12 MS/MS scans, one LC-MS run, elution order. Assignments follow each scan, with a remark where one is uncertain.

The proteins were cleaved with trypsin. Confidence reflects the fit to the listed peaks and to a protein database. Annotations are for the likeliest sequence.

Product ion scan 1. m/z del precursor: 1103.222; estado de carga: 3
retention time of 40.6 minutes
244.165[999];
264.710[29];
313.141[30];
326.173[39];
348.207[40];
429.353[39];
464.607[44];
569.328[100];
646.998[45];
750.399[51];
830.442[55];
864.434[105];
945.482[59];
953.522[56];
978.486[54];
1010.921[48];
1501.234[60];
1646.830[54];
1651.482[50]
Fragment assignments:
- y2, 244.17
- b8, 864.43
- y5, 569.33
- b7, 750.40
- internal PLD, 326.17
Peptide: HSKPTQANPQGGISNQEAPIHVSNVM[+15.9949]PLDPK, 60% or other, 40%

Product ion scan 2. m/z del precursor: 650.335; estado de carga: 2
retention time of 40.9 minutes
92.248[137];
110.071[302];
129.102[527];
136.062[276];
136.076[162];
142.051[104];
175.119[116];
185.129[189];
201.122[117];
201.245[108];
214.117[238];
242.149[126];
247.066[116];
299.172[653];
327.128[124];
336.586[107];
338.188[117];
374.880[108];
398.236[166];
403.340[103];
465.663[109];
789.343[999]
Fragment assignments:
- y6, 789.34
- b3, 299.17
- imm(H), 110.07
- internal NV, 214.12
- b2, 185.13
- b4, 398.24
- imm(Y), 136.08
- y1, 175.12
Peptide: ALNVIPC[+57.0215]GYHR, 99%
Cleavages seen: 5 of 10 | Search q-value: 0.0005 | Order taken from the database: A1-L2, P6-H10

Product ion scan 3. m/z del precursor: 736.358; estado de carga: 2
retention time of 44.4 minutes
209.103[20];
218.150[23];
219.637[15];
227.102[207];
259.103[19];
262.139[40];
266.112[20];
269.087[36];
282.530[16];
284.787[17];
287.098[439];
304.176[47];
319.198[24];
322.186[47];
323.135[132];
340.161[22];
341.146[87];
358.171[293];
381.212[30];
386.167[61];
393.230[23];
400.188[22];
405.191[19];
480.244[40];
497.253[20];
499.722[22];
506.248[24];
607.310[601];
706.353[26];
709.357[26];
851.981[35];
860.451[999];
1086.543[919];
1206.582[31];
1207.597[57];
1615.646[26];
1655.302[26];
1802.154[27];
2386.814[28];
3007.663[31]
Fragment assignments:
- y8, 860.45
- y10, 1086.54
- y5, 607.31
- b3, 287.10
- a4, 358.17
- internal PE, 227.10
- b4, 386.17
- internal PEPGV, 480.24
- b3-H2O, 269.09
- y3, 381.21
- a3, 259.10
Peptide: GDNVPEPGVPESFK, 90%
Cleavages seen: 5 of 13 | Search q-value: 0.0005 | Order taken from the database: G1-N3, P5-E6, P7-V9, P10-E11, S12-K14

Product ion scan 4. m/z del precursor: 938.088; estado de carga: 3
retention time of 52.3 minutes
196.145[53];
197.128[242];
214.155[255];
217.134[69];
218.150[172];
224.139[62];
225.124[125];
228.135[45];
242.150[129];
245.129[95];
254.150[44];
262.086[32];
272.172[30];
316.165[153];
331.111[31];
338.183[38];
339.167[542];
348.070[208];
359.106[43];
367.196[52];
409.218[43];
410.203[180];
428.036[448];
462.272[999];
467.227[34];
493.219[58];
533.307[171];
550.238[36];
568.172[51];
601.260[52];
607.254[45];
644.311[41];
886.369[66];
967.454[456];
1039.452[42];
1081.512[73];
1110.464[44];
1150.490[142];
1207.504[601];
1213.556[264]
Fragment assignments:
- y2, 218.15
- b20-H2O(2+), 1110.46
- b3, 338.18
- b8(2+), 467.23
Peptide: HTVDYIGFSYYMSMAASTDPEDLAK, 45% or other, 55%

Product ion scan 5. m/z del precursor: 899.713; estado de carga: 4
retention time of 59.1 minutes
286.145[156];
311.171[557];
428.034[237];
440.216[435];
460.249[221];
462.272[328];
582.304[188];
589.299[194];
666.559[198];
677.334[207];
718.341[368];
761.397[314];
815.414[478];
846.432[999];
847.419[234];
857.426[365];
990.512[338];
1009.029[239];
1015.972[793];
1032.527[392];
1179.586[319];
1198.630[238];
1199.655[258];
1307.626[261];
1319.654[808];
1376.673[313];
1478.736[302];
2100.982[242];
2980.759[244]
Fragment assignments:
- b8, 846.43
- internal PNV, 311.17
- internal PNVE, 440.22
- y8, 1032.53
- y6, 718.34
- y9, 1179.59
- y10, 1307.63
- y4, 460.25
- y5, 589.30
- y5-H2O(2+), 286.15
Peptide: VAPNVEVHLSTQQSLSNWKAVQFWKEEGLDR, 60% or other, 40%

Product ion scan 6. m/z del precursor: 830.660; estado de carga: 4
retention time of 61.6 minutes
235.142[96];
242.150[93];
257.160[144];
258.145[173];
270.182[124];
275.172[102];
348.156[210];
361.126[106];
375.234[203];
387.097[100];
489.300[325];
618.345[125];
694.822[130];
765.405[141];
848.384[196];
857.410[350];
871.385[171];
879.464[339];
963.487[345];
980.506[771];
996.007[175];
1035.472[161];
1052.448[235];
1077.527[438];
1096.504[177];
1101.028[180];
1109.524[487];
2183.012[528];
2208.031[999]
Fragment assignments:
- y8, 980.51
- y8-NH3, 963.49
- y7, 879.46
- y4, 489.30
- b9, 1052.45
- b14-NH3(2+), 848.38
- y2-NH3, 258.15
- y2-H2O, 257.16
- y5, 618.35
- y2, 275.17
Peptide: EEAQRSGMYYVNQRWLGGTLTNFETIQK, 90%
Cleavages seen: 6 of 27 | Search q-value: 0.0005 | Order taken from the database: E1-Y9, Y10-L20, N22-F23, T25-I26, Q27-K28

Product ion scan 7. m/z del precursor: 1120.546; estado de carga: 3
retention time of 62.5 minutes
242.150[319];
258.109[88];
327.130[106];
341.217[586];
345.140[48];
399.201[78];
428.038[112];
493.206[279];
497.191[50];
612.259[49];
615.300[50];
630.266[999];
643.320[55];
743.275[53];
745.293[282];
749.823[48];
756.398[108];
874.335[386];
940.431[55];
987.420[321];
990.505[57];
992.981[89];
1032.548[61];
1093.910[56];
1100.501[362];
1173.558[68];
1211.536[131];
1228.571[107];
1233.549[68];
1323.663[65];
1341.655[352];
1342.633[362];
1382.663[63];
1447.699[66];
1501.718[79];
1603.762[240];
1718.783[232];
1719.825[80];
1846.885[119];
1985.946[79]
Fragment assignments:
- y5, 630.27
- b3, 341.22
- y7, 874.34
- b10, 1100.50
- y11, 1341.66
- y8, 987.42
- internal IQ, 242.15
- y6, 745.29
- y4, 493.21
- y13, 1603.76
- y14, 1718.78
- y10-NH3, 1211.54
- y15, 1846.89
- y10, 1228.57
- internal QES-H2O, 327.13
- internal QE, 258.11
- y25-NH3(2+), 1501.72
- y11-H2O, 1323.66
- y5-H2O, 612.26
- internal QES, 345.14
Peptide: NIIQESQTDAYIHKDYVLQLLEDHC[+57.0215]ADK, 90%
Cleavages seen: 12 of 27 | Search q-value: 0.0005 | Order taken from the database: N1-I3, Q4-A10, Y11-H13, Y16-V17, Q19-L20, C25-K28

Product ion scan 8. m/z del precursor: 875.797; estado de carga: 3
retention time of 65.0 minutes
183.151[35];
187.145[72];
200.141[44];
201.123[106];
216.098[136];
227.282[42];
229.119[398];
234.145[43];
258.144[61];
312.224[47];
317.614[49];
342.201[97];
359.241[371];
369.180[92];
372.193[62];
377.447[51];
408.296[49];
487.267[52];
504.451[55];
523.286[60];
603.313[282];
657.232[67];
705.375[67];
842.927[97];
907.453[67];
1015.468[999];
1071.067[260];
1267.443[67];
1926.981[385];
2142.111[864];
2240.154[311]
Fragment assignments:
- y9, 1015.47
- internal DI, 229.12
- y17, 1926.98
- y3, 359.24
- y20, 2240.15
- y5, 603.31
- y19(2+), 1071.07
- internal SQ, 216.10
- internal VT, 201.12
- y15(2+), 842.93
- b4-NH3, 369.18
- y16(2+), 907.45
- b3, 258.14
Peptide: LGSQVTIIETADRLIPAEDEDIAR, 90%
Cleavages seen: 9 of 23 | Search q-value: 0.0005 | Order taken from the database: L1-S3, T6-I7, T10-I15, P16-D19, E20-D21, I22-R24

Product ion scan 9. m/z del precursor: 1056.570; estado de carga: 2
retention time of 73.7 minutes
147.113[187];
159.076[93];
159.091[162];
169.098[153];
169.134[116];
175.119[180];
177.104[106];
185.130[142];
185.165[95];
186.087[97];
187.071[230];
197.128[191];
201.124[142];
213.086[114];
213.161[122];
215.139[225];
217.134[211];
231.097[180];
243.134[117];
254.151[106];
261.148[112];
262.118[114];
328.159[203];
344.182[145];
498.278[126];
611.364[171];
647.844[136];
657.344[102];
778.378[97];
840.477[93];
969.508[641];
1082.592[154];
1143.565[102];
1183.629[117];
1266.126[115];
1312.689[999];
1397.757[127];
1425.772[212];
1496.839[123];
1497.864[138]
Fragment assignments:
- b12, 1312.69
- b9, 969.51
- internal IT, 215.14
- b13, 1425.77
- internal IT-H2O, 197.13
- internal TE, 231.10
- b6, 611.36
- b10, 1082.59
- internal EIT, 344.18
- internal AI, 185.13
- b12-H2O(2+), 647.84
- b5, 498.28
- internal IV, 213.16
- b11, 1183.63
- y2-H2O, 243.13
- internal TE-H2O, 213.09
- y2, 261.15
- internal GGA, 186.09
- internal IV-CO, 185.17
- b8, 840.48
Peptide: ARQAAITQEITEIVGGAAALE, 90%
Cleavages seen: 9 of 20 | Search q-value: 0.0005 | Order taken from the database: A1-A5, T7-Q8, V14-A19, L20-E21

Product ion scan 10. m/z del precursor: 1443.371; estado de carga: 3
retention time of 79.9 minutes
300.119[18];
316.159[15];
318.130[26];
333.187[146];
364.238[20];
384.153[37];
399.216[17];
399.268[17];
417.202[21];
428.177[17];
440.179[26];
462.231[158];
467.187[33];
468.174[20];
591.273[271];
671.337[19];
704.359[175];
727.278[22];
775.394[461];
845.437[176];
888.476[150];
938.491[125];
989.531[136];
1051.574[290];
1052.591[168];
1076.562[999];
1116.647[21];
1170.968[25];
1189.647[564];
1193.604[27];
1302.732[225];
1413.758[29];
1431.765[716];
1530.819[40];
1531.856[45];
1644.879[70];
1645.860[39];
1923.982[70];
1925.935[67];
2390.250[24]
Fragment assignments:
- y10, 1076.56
- y13, 1431.77
- y11, 1189.65
- y7, 775.39
- b10, 1051.57
- y5, 591.27
- y12, 1302.73
- y6, 704.36
- y4, 462.23
- y8, 888.48
- y3, 333.19
- y9, 989.53
- b9, 938.49
- y15, 1644.88
- b18, 1923.98
- y14, 1530.82
- internal PGDN, 384.15
- y13-H2O, 1413.76
- b3, 318.13
- b4, 417.20
- b3-H2O, 300.12
- y3-NH3, 316.16
Peptide: TTDVTGIIHLPEGVEMVMPGDNTEM[+15.9949]NVELISTIAIEEGTR, 55% or TTDVTGIIHLPEGVEMVM[+15.9949]PGDNTEMNVELISTIAIEEGTR, 15% or TTDVTGIIHLPEGVEM[+15.9949]VMPGDNTEMNVELISTIAIEEGTR, 15%
The fragments leave the site open.

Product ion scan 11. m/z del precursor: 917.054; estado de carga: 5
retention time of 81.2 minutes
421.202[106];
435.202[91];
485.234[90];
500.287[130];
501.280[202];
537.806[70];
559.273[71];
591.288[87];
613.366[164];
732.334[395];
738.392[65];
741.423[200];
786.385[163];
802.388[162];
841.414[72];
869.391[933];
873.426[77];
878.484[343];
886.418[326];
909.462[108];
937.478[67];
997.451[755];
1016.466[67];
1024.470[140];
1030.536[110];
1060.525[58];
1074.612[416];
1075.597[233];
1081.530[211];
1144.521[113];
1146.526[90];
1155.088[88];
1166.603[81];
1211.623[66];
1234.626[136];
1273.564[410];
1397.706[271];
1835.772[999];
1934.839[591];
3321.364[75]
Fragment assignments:
- b15, 1835.77
- b7, 869.39
- b8, 997.45
- b16, 1934.84
- y9, 1074.61
- b10, 1273.56
- b6, 732.33
- y7, 878.48
- y11, 1397.71
- y6, 741.42
- y5, 613.37
- b17(2+), 1024.47
- y10, 1234.63
- y4, 500.29
- b9, 1144.52
- y17(2+), 1030.54
- y15(2+), 909.46
- b7(2+), 435.20
- b21(3+), 841.41
- y9(2+), 537.81
Peptide: DTDRMLHQFEMNTTDVLLLFTNKGSYIYC[+57.0215]PVHQLPDIR, 90%
Cleavages seen: 17 of 37 | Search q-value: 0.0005 | Order taken from the database: D1-L6, M11-D15, L18-T21, N22-K23, G24-I27, P30-V31, P35-R38

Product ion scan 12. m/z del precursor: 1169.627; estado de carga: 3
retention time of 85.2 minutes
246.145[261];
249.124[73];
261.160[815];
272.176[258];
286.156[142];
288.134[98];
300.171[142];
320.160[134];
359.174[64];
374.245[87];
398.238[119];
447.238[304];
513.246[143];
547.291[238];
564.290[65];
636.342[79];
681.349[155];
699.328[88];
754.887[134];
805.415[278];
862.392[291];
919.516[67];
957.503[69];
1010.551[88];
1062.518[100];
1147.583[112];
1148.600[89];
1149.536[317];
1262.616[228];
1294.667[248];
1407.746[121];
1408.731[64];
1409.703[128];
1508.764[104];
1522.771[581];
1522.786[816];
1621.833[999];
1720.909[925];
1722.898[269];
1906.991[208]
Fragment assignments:
- b13, 1621.83
- b14, 1720.91
- b2, 261.16
- b12, 1522.77
- internal WIF, 447.24
- y3, 246.15
- internal WI-CO, 272.18
- b10, 1294.67
- y6, 547.29
- b15, 1906.99
- internal HFLD, 513.25
- internal VW, 286.16
- internal WI, 300.17
- internal GVY, 320.16
- b11, 1407.75
- b9, 1147.58
- b3, 374.25
- internal FT, 249.12
- internal MGLG, 359.17
Peptide: IFISSLYWHFLDVVWIFIFTGVYLMGLGGL, 90%
Cleavages seen: 11 of 29 | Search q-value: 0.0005 | Order taken from the database: I1-F2, S4-H9, I16-L24, M25-L27, G28-L30